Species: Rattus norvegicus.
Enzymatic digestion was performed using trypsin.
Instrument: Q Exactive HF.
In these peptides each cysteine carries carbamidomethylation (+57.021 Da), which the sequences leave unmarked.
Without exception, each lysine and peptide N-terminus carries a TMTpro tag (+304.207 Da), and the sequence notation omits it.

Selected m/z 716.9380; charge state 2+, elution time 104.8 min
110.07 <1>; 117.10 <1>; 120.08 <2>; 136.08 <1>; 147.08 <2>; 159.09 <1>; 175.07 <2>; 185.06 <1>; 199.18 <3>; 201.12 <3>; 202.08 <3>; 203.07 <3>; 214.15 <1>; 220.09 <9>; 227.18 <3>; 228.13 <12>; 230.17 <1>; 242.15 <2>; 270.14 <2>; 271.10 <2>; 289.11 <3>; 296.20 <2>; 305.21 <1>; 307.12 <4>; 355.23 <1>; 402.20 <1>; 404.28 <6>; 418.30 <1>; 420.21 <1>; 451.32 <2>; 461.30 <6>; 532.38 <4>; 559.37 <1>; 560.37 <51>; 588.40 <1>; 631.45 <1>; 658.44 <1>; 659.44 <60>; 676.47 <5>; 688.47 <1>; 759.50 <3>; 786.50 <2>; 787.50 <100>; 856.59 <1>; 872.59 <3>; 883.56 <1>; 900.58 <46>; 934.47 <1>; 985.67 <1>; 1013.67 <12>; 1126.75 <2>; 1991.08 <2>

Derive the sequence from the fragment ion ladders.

Neutral mass 1431.861 Da (precursor m/z 716.9380, 2+).

The y ladder begins at 19.018 (water plus a proton) and is read from the C-terminus:
y2 220.09: +201.07 = a gap that fits N + S (order open)
y3 307.12: +87.03 = S
y4 420.21: +113.09 = L/I
From the last y ion up to MH+: 1012.66 = an unresolved gap

Stepping through the b ions from the N-terminus, beginning from a proton (1.007):
b1 404.28: +403.27 = V with the terminal +304.21
b2 461.30: +57.02 = G
b3 560.37: +99.07 = V
b4 659.44: +99.07 = V
b5 787.50: +128.06 = Q
b6 900.58: +113.08 = L/I
b7 1013.67: +113.09 = L/I
b8 1126.75: +113.08 = L/I
Last b ion to whole peptide (MH+, less water): 288.11 = a gap that fits C(+57.02) + Q (order open)

Reading, N- to C-terminus: VGVVQLLLS(201.07 Da) (unresolved stretches are given as masses). Any L could be I.

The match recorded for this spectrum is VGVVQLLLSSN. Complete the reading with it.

201.07 = SN (calculated 201.075)
Total: 1431.862 Da calculated, 1431.861 Da from the precursor.

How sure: near certain
Fragment assignments:
SS-CO internal 147.08
SS internal 175.07
LL-CO internal 199.18
LS internal 201.12
y2-H2O 202.08
y2-NH3 203.07
QL-CO internal 214.15
y2 220.09
LL internal 227.18
VQ internal 228.13
QL internal 242.15
y3-H2O 289.11
intact tag 305.21
y3 307.12
QLL internal 355.23
y4-H2O 402.20
b1 404.28
y4 420.21
b2 461.30
a3 532.38
b3 560.37
a4 631.45
b4 659.44
a5 759.50
b5 787.50
a6 872.59
b6-NH3 883.56
b6 900.58
a7 985.67
b7 1013.67
b8 1126.75